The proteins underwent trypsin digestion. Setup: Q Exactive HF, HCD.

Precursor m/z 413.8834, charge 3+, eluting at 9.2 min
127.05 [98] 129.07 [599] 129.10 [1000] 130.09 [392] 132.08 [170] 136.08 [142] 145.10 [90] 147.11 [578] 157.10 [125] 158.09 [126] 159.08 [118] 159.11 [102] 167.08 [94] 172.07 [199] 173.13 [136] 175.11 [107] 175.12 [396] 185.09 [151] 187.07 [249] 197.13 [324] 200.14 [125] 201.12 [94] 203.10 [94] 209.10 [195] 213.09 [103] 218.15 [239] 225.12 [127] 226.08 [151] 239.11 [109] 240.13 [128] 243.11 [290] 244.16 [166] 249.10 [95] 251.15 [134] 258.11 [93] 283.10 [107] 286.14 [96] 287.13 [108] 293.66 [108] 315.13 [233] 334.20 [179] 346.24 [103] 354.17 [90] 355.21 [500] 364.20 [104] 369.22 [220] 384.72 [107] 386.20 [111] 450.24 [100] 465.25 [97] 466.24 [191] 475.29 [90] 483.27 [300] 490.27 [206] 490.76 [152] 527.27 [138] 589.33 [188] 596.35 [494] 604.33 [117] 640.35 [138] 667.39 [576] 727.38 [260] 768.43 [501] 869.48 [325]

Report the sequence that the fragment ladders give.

Neutral precursor mass: 1238.628 Da, from m/z 413.8834 at charge 3+.

Take water plus a proton (19.018) as the start and read the y series from the C-terminus:
y1 147.11: +128.09 = K
y2 218.15: +71.04 = A
y3 355.21: +137.06 = H
y4 483.27: +128.06 = Q
y5 596.35: +113.08 = L/I
y6 667.39: +71.04 = A
y7 768.43: +101.04 = T
y8 869.48: +101.05 = T
Remainder from the last y ion to MH+: 370.16 = a gap that this step does not resolve

Reading from the N-terminal end, the b series starts at a proton (1.007):
b? 129.07: +128.06 = a gap that may be Q, or A + G (this step gives no order)
b? 243.11: +114.04 = N

The complement of y 869.48 lies 128.05 from b 243.11: Q

What the steps support is <128.06>NQTTALQHAK; they leave the rest open. I and L are not distinguished.

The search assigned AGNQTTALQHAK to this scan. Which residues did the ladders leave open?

The gap of 128.06 is AG, calculated 128.059.
Whole peptide: calculated 1238.637 Da, measured 1238.628.

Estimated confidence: 99%
Marked peaks:
  129.07 b2
  129.10 y1-H2O
  130.09 y1-NH3
  147.11 y1
  172.07 int. GN
  175.11 int. TT-CO
  185.09 int. TT-H2O
  200.14 y2-H2O
  201.12 y2-NH3
  203.10 int. TT
  209.10 int. HA
  218.15 y2
  226.08 b3-NH3
  243.11 b3
  334.20 y6 2+
  355.21 y3
  384.72 y7 2+
  450.24 int. ALQH
  465.25 y4-H2O
  466.24 y4-NH3
  483.27 y4
  490.27 y9-H2O 2+
  490.76 y9-NH3 2+
  596.35 y5
  667.39 y6
  768.43 y7
  869.48 y8